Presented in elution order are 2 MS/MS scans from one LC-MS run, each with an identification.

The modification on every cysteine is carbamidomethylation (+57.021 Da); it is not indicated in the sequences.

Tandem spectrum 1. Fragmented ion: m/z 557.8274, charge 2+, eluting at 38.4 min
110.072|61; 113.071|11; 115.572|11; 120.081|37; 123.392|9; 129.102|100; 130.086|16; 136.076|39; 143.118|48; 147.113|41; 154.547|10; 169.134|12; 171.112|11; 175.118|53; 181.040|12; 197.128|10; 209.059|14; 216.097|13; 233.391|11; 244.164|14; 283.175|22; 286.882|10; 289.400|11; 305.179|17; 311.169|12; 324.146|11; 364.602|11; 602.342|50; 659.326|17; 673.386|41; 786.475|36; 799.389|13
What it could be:
#1 GGTILAPTVSAK	almost certain
Monoisotopic mass: 1113.6394 Da | Explained intensity: 42% | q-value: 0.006
Ion assignments: 147.11 (y1); 305.18 (y3); 602.34 (y6); 673.39 (y7); 786.48 (y8); 216.10 (b3); 129.10 (y1-18); 130.09 (y1-17); 311.17 (b4-18)

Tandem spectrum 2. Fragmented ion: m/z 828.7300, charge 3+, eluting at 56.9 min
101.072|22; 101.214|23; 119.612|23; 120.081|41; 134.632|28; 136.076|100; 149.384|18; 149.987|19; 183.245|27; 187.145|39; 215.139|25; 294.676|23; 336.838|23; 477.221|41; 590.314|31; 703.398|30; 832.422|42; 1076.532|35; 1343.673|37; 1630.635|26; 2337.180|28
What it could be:
#1 YAELRDTINTSCDIELLAACR	highly likely
Monoisotopic mass: 2483.1785 Da | Explained intensity: 50% | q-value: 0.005
Ion assignments: 477.22 (y4); 590.31 (y5); 703.40 (y6); 832.42 (y7); 1076.53 (b9); 187.15 (internal TI-28); 215.14 (internal TI); 136.08 (Y immonium)

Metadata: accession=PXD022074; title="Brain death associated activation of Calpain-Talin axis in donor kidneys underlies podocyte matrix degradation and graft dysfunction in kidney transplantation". organism=Homo sapiens. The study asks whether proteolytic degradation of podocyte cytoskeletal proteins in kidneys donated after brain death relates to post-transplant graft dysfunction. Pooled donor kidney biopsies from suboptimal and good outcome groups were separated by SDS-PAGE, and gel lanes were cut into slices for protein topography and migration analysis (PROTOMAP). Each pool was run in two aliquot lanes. The sample: run type: fraction series; material: kidney cortex biopsy, pooled; fraction: gel slice 06. The digest was prepared with trypsin. Mass spectrometer used: Q Exactive HF.